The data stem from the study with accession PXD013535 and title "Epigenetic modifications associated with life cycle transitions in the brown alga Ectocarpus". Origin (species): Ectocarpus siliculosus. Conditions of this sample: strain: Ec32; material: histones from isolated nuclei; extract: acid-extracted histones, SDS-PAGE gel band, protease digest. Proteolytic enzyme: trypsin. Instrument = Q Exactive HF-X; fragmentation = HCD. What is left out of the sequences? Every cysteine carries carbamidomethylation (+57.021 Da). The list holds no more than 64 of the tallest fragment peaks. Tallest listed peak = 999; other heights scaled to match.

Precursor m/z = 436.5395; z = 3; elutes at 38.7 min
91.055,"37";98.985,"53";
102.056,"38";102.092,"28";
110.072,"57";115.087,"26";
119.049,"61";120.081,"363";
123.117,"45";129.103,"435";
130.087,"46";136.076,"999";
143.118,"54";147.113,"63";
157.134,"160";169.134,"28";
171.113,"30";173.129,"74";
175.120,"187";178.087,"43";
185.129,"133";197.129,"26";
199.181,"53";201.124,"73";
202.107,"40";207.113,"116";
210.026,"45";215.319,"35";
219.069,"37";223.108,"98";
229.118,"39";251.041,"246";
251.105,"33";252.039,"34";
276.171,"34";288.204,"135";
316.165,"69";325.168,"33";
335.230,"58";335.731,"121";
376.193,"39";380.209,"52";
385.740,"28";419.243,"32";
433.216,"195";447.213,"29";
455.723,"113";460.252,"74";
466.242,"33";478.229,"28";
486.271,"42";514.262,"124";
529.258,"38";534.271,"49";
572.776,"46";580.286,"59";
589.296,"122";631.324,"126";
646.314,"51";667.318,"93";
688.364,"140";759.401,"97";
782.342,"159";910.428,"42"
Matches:
1) YSFKDSFGNSR [0.99]
Molecular formula: C58H82N16O19
Calculated monoisotopic mass: 1306.5942 Da
Explained intensity: 42%
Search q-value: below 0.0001
Protein match: Uncharacterized protein (Esi_0006_0190, D8LQM0)
Observed mass: 1306.597 Da
Residues whose order the peaks leave open: N9-S10
Identified fragments: F immonium 120.08 | Y immonium 136.08 | y1 175.12 | a2 223.11 | b2 251.11 | internal-FK 276.17 | y3 376.19 | y4 433.22 | y8-NH3++ 447.21 | y8++ 455.72 | internal-SFKD 478.23 | y9++ 529.26 | y10++ 572.78 | y5 580.29 | y6 667.32 | y7 782.34 | y8 910.43